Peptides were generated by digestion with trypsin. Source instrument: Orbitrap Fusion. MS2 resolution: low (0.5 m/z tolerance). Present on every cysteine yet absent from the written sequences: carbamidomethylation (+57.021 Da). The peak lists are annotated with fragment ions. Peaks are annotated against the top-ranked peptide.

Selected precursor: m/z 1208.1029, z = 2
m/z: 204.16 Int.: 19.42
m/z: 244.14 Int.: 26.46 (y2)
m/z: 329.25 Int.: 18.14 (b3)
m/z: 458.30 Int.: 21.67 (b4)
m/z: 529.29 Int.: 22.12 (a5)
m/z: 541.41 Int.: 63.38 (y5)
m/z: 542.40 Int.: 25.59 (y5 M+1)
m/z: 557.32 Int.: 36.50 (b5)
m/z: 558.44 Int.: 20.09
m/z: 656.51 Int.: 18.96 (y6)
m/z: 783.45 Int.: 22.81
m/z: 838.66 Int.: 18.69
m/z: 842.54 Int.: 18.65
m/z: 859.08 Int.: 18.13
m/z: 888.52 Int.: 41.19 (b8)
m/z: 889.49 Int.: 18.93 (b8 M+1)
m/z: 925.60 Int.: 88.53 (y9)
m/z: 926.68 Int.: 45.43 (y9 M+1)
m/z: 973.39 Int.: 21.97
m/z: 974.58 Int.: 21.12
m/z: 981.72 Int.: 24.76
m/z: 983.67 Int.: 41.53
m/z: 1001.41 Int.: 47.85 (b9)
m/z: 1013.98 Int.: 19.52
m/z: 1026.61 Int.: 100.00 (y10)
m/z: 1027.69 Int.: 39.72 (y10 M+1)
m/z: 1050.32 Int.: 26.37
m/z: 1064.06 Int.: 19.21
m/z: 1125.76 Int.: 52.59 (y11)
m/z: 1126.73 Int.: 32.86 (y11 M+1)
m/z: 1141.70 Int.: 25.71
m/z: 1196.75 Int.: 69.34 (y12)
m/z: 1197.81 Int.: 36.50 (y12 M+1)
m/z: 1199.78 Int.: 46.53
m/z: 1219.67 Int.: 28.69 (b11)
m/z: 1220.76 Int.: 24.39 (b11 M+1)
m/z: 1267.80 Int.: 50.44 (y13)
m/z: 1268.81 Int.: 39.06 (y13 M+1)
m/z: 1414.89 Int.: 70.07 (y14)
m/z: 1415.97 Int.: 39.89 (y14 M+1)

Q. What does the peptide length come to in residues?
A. It has 23 residues.

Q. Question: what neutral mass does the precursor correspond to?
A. The value is 2414.191 Da, the product of (m/z − 1.00728) and 2.

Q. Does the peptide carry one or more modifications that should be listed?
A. No, nothing to report.

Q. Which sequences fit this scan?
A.
#1 AEQEVSEDIFAAVTPTADPVTPK | confident, 99%

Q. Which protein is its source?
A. SUPPRESSOR OF GAMMA RESPONSE 1 (SOG1, Q6NQK2), residues 224 to 246; number of other genes with the same peptide: 2.

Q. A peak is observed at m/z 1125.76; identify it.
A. Assignment for m/z 1125.76: y11, i.e. the last 11 residues (VTPTADPVTPK), charge 1+.

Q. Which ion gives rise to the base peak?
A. The identity of the m/z 1026.61 peak is y10: the last 10 residues (TPTADPVTPK), charge 1+.